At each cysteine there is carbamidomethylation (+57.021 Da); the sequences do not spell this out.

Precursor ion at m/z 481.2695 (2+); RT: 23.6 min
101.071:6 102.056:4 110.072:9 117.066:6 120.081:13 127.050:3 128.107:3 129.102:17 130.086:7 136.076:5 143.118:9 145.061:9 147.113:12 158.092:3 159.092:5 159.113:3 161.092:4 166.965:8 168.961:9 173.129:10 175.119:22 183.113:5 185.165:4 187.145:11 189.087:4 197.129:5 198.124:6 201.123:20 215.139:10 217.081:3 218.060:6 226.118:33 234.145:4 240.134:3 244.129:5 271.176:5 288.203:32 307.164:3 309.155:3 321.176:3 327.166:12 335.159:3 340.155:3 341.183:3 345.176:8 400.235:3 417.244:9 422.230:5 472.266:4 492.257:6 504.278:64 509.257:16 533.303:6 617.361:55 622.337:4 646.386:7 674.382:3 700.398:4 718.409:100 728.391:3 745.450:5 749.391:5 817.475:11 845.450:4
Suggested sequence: GSVTLSEIR (prob. 99%)
PTMs: none
Elemental formula: C40H72N12O15
Calculated mass: 960.5240 Da
Cleavages seen: 7 of 8
Observed mass: 960.524 Da
Stretches of unproven order: G1-S2
Matched peaks: y1 +R at 175.119, y2 +I at 288.203, y3 +E at 417.244, y4 +S at 504.278, y5 +L at 617.361, y6 +T at 718.409, y7 +V at 817.475, b2 +GS at 145.061, b3 +V at 244.129, b4 +T at 345.176, y1-NH3 at 158.092, y2-NH3 at 271.176, y6-H2O at 700.398, y7-H2O^2 at 400.235, b2-H2O at 127.050, b3-H2O at 226.118, b4-H2O at 327.166, a2 at 117.066, precursor-H2O^2 at 472.266, VT-CO internal at 173.129, VT-H2O internal at 183.113, TL-CO internal at 187.145, SE-CO internal at 189.087, TL-H2O internal at 197.129, VT internal at 201.123, TL internal at 215.139, SE internal at 217.081, immonium E at 102.056

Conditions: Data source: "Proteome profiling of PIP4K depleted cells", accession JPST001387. Sampled organism(s): Homo sapiens. The digesting enzyme was trypsin. Instrument of acquisition: Q Exactive.